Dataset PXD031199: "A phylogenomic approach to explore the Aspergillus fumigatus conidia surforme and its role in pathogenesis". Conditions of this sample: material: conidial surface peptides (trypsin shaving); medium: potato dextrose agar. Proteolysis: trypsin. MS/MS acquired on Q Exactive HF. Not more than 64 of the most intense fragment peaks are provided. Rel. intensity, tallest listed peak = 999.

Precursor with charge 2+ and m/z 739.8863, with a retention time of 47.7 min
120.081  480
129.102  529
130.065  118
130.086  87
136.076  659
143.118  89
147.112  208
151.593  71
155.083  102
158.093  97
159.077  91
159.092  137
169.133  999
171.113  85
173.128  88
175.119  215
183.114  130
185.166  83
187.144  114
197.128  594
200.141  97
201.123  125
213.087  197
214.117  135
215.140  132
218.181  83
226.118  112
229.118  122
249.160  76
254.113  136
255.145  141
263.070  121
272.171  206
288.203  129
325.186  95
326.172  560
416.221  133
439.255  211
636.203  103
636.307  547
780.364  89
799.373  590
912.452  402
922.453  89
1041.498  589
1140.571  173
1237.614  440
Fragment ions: y1 +R at 175.119 | y2 +P at 272.171 | y4 +GS at 416.221 | y6 +GY at 636.307 | y7 +Y at 799.373 | y8 +L at 912.452 | y9 +E at 1041.498 | y10 +V at 1140.571 | y11 +P at 1237.614 | y1-NH3 at 158.093 | y2-NH3 at 255.145 | internal PVE at 326.172 | internal IPVE at 439.255 | Y immonium at 136.076
Call: AGIPVELYGYGSPR, secure
Modifications: none; Calculated mass: 1477.7565 Da; Mass error: +1.0 ppm; Intensity explained: 46%; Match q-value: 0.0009